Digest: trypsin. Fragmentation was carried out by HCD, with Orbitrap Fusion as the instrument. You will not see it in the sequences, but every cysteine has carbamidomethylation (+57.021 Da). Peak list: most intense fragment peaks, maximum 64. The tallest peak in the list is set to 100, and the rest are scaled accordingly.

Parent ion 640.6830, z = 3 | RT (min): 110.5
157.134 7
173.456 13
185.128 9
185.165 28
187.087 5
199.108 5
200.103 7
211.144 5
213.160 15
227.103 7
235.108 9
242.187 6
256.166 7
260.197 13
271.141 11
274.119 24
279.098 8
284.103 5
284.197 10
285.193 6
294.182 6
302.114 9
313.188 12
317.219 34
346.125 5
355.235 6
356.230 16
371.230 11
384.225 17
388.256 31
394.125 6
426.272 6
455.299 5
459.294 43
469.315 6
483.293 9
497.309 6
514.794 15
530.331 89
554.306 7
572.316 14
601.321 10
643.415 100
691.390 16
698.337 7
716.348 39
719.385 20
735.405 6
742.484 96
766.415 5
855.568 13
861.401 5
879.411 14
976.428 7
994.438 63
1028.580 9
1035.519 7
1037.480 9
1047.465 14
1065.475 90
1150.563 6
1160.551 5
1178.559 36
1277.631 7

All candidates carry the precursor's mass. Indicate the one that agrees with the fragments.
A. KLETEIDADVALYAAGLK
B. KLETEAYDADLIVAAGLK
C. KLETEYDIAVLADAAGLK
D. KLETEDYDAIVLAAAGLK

D, peptide KLETEDYDAIVLAAAGLK. Counting the matched b and y ions gives 7 for A, 7 for B, 8 for C and 17 for D.

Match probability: 99%
Matched peaks: 643.42 = y7 | 742.48 = y8 | 1065.48 = b9 | 530.33 = y6 | 994.44 = b8 | 459.29 = y5 | 716.35 = b6 | 1178.56 = b10 | 317.22 = y3 | 388.26 = y4 | 185.17 = int(IV-CO) | 213.16 = int(IV) | 879.41 = b7 | 1047.47 = b9-H2O | 855.57 = y9 | 260.20 = y2 | 313.19 = int(AAGL) | 271.14 = int(AAAG) | 371.23 = b3 | 601.32 = b5 | 284.20 = int(AIV) | 1037.48 = a9 | 185.13 = int(AI) | 279.10 = int(DY) | 200.10 = int(AAG) | 976.43 = b8-H2O | 157.13 = int(AI-CO) | 1277.63 = b11 | 698.34 = b6-H2O | 256.17 = int(LAA) | 242.19 = b2 | 1150.56 = a10 | 355.24 = int(VLAA) | 394.13 = int(DYD) | 1160.55 = b10-H2O | 346.13 = int(TED) | 861.40 = b7-H2O